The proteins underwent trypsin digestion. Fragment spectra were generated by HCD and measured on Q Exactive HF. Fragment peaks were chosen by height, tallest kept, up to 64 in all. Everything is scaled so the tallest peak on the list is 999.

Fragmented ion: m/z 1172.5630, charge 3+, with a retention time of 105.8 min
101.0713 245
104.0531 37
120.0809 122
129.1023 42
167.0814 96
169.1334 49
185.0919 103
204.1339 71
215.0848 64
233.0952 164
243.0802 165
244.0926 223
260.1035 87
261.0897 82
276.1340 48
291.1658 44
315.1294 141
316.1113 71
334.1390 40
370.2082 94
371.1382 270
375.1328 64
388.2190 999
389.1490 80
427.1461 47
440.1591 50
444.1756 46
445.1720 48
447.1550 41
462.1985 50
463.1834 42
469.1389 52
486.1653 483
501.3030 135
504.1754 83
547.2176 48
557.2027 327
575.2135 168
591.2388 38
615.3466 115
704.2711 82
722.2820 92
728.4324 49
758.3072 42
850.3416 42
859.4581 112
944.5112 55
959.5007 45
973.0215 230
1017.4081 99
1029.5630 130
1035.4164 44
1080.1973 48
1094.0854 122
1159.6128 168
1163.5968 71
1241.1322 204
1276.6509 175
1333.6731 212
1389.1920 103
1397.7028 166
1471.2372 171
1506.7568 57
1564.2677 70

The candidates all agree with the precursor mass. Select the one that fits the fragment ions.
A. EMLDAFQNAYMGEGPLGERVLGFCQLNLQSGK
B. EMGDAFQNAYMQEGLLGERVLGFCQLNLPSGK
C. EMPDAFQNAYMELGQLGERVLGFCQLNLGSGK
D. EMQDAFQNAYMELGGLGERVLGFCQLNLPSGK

Candidate D. b and y ions matched in the spectrum: 3 for A, 13 for B, 3 for C and 27 for D.

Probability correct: 99%
Marked peaks: immonium Q = 101.0713, immonium M = 104.0531, immonium F = 120.0809, y1-H2O = 129.1023, PS-H2O internal = 167.0814, PS internal = 185.0919, y2 = 204.1339, a2 = 233.0952, b2-H2O = 243.0802, QD internal = 244.0926, b2 = 261.0897, FQ internal = 276.1340, y3 = 291.1658, QDA internal = 315.1294, DAF internal = 334.1390, y4-H2O = 370.2082, b3-H2O = 371.1382, MQD internal = 375.1328, y4 = 388.2190, b3 = 389.1490, QDAF internal = 462.1985, b4-H2O = 486.1653, y5 = 501.3030, b4 = 504.1754, a5 = 547.2176, b5-H2O = 557.2027, b5 = 575.2135, y6 = 615.3466, b6-H2O = 704.2711, b6 = 722.2820, y7 = 728.4324, b7 = 850.3416, y16++ = 859.4581, y18++ = 944.5112, y9 = 959.5007, y19++ = 973.0215, b9-H2O = 1017.4081, y20++ = 1029.5630, b9 = 1035.4164, y21++ = 1094.0854, y22++ = 1159.6128, y11 = 1163.5968, y23++ = 1241.1322, y25++ = 1333.6731, y26-NH3++ = 1389.1920, y26++ = 1397.7028, y27++ = 1471.2372, y28++ = 1506.7568, y29++ = 1564.2677